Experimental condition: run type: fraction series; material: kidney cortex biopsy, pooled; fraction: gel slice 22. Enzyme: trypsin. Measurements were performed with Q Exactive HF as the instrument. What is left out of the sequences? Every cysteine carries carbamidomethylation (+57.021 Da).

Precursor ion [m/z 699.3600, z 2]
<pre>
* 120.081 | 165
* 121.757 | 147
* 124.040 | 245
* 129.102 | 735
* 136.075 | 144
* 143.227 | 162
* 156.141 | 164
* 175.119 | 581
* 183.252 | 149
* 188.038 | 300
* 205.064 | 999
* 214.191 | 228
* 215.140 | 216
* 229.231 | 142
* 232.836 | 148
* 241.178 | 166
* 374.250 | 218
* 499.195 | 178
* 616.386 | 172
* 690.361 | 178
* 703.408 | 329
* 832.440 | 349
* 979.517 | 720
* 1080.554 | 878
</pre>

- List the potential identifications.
  1. GM[Oxidation]ITFESIEKAR: 0.99

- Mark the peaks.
  immonium F 120.081, y1 175.119, b2 205.064, internal-IT 215.140, y3 374.250, y6 703.408, y8 979.517

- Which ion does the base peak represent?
  The annotation at m/z 205.064 is b2, which stands for the first 2 residues (GM), charge 1+.